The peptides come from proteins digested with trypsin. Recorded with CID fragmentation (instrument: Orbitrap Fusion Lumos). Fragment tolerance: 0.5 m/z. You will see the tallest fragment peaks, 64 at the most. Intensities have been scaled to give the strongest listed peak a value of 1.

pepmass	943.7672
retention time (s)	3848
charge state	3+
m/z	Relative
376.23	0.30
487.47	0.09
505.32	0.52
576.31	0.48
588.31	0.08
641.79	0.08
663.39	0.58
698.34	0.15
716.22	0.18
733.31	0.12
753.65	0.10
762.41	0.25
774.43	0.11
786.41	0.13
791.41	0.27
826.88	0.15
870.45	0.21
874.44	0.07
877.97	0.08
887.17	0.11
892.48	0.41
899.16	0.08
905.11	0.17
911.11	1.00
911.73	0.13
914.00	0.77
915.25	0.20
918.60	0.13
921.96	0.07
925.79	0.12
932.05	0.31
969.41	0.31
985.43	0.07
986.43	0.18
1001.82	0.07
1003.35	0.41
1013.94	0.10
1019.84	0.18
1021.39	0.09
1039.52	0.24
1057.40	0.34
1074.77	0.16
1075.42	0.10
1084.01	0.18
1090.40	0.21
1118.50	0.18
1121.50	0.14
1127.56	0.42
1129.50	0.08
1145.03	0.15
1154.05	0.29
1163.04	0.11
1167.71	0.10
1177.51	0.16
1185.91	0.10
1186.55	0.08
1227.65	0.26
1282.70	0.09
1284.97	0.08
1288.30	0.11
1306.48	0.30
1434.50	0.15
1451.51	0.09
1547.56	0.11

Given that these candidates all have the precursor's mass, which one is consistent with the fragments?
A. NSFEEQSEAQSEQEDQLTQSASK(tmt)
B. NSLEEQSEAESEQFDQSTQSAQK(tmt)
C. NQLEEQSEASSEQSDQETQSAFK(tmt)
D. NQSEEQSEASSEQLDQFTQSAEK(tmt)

Selected: D, NQSEEQSEASSEQLDQFTQSAEK(tmt). Ion types: b and y; matched: 1 for A, 3 for B, 6 for C and 28 for D.

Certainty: 99%
Fragment assignments: y1 (376.23), y2 (505.32), y3 (576.31), y4 (663.39), y5 (791.41), y6 (892.48), y7 (1039.52), y8 (1167.71), y9 (1282.70), y9^2 (641.79), y11^2 (762.41), y12^2 (826.88), y13^2 (870.45), y14^2 (914.00), y16^2 (1013.94), y17^2 (1057.40), y18^2 (1121.50), y19^2 (1185.91), b5 (588.31), b6 (716.22), b9 (1003.35), b10 (1090.40), b12 (1306.48), b13 (1434.50), b14 (1547.56), b17^2 (969.41), b18^2 (1019.84), b19^2 (1084.01), b20^2 (1127.56), b21^2 (1163.04), b22^2 (1227.65), y6-H2O (874.44), y14-H2O^2 (905.11), y21-H2O^2 (1284.97), b9-H2O (985.43), b9-NH3 (986.43), b20-H2O^2 (1118.50), b21-H2O^2 (1154.05), y10^2 or b6-H2O (698.34), b14^2 or y5-NH3 (774.43)